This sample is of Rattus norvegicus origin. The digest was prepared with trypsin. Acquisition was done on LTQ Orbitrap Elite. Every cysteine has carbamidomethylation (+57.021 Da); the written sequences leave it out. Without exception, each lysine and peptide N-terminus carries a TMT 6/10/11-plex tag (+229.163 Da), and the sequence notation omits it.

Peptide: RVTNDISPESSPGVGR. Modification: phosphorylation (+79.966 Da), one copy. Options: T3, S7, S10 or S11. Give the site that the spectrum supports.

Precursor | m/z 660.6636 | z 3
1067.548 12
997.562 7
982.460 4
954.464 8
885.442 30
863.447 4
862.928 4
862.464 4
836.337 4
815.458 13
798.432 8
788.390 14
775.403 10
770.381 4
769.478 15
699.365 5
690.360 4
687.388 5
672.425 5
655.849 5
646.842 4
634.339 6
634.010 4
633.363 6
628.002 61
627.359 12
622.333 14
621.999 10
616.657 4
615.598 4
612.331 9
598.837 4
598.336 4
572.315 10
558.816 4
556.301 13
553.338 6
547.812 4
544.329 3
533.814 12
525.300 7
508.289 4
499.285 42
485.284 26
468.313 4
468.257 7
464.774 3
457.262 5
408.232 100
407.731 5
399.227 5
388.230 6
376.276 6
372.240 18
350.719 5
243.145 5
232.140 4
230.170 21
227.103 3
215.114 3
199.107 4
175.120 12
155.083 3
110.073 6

y_8 at 788.390 and y_9 at 885.442 can be matched with the modification on S7, but not with it on S10. Ion(s) b_4(2+) at 350.719, b_5(2+) at 408.232 and b_5 at 815.458: match for S7, no match for T3. The modification must be on S7, not on S11, to fit y_6 at 572.315, y_8 at 788.390 and y_9 at 885.442. Modified at S7: RVTNDIS(+79.97)PESSPGVGR.

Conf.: 99%
Annotation:
- b_5(2+), 408.232
- precursor-98(3+), 628.002
- b_7-98(2+), 499.285
- y_9, 885.442
- y_5, 485.284
- intact tag, 230.170
- y_8, 788.390
- b_5, 815.458
- y_11-98, 1067.548
- y_1, 175.120
- y_6, 572.315
- b_9-98(2+), 612.331
- b_5-17, 798.432
- y_10-98, 954.464
- y_5-17, 468.257
- b_7-98, 997.562
- y_4, 388.230
- b_11-98(2+), 699.365
- b_5-18(2+), 399.227
- b_10-98(2+), 655.849
- b_4(2+), 350.719
- y_5(2+), 243.145
- b_8-98(2+), 547.812
- y_8-18, 770.381
- y_2, 232.140
- b_2-17, 468.313
- internal PE-28, 199.107
- b_6(2+), 464.774
- internal PG, 155.083
- y_2-17, 215.114
- internal PE, 227.103